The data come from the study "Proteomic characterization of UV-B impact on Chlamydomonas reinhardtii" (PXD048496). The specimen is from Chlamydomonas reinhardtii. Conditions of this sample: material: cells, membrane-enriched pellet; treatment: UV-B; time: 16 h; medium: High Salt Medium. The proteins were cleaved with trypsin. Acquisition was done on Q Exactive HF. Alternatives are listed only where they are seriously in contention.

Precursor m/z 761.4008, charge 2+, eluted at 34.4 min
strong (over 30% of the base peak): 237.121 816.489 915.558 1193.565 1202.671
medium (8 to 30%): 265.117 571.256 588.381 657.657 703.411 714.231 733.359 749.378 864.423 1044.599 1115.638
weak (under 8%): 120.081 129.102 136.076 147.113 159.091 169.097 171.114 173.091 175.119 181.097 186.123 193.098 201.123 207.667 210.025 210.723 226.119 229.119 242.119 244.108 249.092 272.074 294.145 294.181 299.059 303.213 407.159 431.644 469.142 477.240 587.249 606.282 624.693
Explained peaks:
- y1, 175.12
- y2, 303.21
- y5, 588.38
- y6, 703.41
- y7, 816.49
- y8, 915.56
- y9, 1044.60
- y10, 1115.64
- y11, 1202.67
- b2, 173.09
- b4, 407.16
- EV-28 internal, 201.12
- EV internal, 229.12
- TM(ox) internal, 249.09
Sequence: ATM(ox)SAEVLDALTKR 0.99
Share of listed intensity explained: 57%; Neutral mass: 1520.787 Da